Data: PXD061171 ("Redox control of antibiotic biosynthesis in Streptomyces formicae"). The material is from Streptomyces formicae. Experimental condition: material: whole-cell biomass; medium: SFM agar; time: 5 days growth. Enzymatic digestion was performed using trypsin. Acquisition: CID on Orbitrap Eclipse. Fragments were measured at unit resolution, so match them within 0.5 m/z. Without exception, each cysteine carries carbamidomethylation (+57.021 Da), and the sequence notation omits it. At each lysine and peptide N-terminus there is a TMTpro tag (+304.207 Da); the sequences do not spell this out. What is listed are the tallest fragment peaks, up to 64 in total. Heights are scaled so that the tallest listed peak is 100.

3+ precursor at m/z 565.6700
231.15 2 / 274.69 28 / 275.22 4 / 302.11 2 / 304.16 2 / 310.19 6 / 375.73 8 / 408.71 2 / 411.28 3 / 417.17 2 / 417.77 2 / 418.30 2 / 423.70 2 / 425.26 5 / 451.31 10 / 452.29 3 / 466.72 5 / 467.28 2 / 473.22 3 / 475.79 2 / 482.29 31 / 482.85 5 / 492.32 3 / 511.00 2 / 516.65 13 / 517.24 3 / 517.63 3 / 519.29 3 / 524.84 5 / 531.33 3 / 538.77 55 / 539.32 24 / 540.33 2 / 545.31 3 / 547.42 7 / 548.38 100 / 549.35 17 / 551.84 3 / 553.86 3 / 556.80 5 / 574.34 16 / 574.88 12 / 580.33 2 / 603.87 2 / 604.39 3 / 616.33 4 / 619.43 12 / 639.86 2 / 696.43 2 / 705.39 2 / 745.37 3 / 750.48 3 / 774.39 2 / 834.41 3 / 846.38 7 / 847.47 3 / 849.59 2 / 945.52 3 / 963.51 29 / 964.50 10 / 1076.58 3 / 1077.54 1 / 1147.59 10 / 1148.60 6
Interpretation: IWTEEIAPK
P(correct): 99%
Molecular formula: C67[13C]14H129N13[15N]4O21
Precursor mass error: -1.1 ppm
Bonds covered: 8 of 8
Stretches of unproven order: none
Fragment annotation: 274.69 -> y2++, 310.19 -> y3++, 408.71 -> b4-H2O++, 418.30 -> b1, 451.31 -> y1, 452.29 -> y1 isotope, 473.22 -> b5-H2O++, 482.29 -> b5++, 531.33 -> y2-NH3, 538.77 -> b6++, 548.38 -> y2, 549.35 -> y2 isotope, 574.34 -> b7++, 604.39 -> b2, 619.43 -> y3, 705.39 -> b3, 834.41 -> b4, 945.52 -> b5-H2O, 963.51 -> b5, 964.50 -> b5 isotope, 1076.58 -> b6, 1077.54 -> b6 isotope, 1147.59 -> b7, 1148.60 -> b7 isotope